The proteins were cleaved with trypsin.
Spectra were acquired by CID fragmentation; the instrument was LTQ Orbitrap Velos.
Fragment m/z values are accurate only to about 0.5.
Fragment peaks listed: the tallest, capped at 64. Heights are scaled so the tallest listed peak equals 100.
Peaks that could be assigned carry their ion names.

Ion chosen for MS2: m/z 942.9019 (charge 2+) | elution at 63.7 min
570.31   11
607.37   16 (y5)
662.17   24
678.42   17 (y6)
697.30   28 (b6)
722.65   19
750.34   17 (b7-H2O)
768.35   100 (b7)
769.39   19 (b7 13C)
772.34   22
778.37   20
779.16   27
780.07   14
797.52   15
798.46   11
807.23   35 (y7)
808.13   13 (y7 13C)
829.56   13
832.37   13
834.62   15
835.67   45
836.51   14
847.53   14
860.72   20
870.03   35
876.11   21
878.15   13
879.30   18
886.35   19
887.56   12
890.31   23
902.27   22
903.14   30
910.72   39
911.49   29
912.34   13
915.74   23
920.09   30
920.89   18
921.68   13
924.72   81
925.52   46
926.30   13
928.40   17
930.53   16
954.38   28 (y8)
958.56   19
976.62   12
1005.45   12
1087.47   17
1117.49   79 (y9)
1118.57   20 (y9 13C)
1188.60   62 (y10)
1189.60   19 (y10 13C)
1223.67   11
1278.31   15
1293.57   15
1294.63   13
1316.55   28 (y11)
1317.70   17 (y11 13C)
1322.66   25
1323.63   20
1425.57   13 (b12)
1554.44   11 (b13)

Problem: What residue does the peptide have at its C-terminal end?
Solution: Residue: lysine (K).

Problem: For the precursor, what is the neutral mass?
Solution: 1883.789 Da, obtained as 2 × (m/z − 1.00728).

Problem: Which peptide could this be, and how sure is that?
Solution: [-17.0265]-QAEEQQAYM[+15.9949]EAM[+15.9949]ELAK, probability 0.99

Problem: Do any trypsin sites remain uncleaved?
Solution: The peptide contains none.